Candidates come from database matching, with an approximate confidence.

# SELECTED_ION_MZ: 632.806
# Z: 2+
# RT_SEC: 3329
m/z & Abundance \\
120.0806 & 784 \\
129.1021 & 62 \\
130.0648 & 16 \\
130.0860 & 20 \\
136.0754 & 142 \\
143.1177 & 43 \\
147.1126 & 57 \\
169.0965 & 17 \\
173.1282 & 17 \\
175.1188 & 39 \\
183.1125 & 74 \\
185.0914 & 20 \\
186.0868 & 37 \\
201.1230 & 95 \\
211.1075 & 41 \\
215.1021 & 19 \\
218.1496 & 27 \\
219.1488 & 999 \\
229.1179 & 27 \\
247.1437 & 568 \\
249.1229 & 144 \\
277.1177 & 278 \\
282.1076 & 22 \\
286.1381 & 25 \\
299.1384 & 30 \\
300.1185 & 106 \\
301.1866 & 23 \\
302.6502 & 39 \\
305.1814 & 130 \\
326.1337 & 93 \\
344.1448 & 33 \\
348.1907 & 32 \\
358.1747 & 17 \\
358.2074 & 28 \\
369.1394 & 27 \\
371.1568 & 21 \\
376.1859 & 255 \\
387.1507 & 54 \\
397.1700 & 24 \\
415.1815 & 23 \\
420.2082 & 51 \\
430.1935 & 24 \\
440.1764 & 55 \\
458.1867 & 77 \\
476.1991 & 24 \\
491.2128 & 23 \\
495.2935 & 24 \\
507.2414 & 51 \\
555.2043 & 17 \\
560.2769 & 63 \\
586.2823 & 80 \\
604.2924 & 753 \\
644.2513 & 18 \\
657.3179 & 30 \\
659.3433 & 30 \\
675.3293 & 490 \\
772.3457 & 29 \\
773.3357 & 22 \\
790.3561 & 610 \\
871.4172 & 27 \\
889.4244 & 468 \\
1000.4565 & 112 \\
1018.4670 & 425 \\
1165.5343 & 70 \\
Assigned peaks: 147.1126: y1 | 218.1496: y2 | 305.1814: y3 | 420.2082: y4 | 507.2414: y5 | 604.2924: y6 | 302.6502: y6++ | 675.3293: y7 | 790.3561: y8 | 889.4244: y9 | 1018.4670: y10 | 1165.5343: y11 | 247.1437: b2 | 376.1859: b3 | 129.1021: y1-H2O | 130.0860: y1-NH3 | 201.1230: y2-NH3 | 586.2823: y6-H2O | 657.3179: y7-H2O | 772.3457: y8-H2O | 773.3357: y8-NH3 | 871.4172: y9-H2O | 1000.4565: y10-H2O | 358.1747: b3-H2O | 219.1488: a2 | 348.1907: a3 | 169.0965: internal AP | 185.0914: internal PS | 211.1075: internal EV-H2O | 215.1021: internal VD | 229.1179: internal EV | 249.1229: internal FE-CO | 277.1177: internal FE | 282.1076: internal PSD-H2O | 286.1381: internal VDA | 300.1185: internal PSD | 326.1337: internal EVD-H2O | 344.1448: internal EVD | 371.1568: internal DAPS | 387.1507: internal PSDS | 415.1815: internal EVDA | 458.1867: internal PSDSA | 491.2128: internal FEVD | 120.0806: imm F
Match: VFEVDAPSDSAK (0.99)
Molecular formula: C55H85N13O21
Bonds covered: 11 of 11
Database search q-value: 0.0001
Precursor neutral mass: 1263.597 Da
Order not shown by the fragments: none

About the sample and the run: The material is from Marchantia polymorpha. The protease here was trypsin. Instrument used: Orbitrap Exploris 480. Fragmentation used: HCD.